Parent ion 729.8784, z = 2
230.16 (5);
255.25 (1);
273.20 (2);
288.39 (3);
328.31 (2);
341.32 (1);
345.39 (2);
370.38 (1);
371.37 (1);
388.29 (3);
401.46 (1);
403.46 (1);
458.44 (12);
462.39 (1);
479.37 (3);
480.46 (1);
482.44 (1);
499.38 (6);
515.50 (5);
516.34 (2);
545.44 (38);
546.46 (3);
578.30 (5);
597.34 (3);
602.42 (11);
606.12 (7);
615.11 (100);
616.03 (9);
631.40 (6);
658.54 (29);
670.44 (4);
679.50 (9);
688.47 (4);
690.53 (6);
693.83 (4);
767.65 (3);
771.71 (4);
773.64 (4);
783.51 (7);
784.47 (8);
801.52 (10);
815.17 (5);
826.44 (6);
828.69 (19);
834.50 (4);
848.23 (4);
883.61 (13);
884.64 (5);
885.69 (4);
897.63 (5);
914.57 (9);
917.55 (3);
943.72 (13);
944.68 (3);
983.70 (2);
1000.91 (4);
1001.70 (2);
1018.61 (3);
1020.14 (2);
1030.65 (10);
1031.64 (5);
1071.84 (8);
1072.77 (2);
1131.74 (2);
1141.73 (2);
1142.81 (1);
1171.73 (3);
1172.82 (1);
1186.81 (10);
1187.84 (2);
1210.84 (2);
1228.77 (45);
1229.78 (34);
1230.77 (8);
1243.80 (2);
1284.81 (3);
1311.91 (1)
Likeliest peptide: (+57.02)-TNDQDGLISGILR (40%); alternatively TND(+57.02)QDGLISGILR (20%); alternatively anything else (40%)
Neutral mass: 1457.742 Da
Labelled peaks for the leading candidate:
* 255.25 = b2-H2O
* 288.39 = y2
* 388.29 = b3
* 401.46 = y3
* 458.44 = y4
* 499.38 = b4-NH3
* 516.34 = b4
* 545.44 = y5
* 546.46 = y5 iso1
* 631.40 = b5
* 658.54 = y6
* 670.44 = b6-H2O
* 688.47 = b6
* 771.71 = y7
* 783.51 = b7-H2O
* 784.47 = b7-NH3
* 801.52 = b7
* 828.69 = y8
* 897.63 = b8-NH3
* 914.57 = b8
* 943.72 = y9
* 944.68 = y9 iso1
* 983.70 = b9-H2O
* 1030.65 = a10
* 1071.84 = y10
* 1072.77 = y10 iso1
* 1171.73 = b11
* 1172.82 = b11 iso1
* 1186.81 = y11
* 1187.84 = y11 iso1
* 1284.81 = b12

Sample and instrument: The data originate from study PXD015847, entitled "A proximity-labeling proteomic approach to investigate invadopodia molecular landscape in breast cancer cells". The biological source of the sample is Homo sapiens. Sample details: strain: MDA-MB-231; material: cells; extract: avidin pulldown of biotinylated proteins. Enzyme: trypsin. MS/MS acquired on LTQ Orbitrap Velos. Fragments were measured at unit resolution, so match them within 0.5 m/z.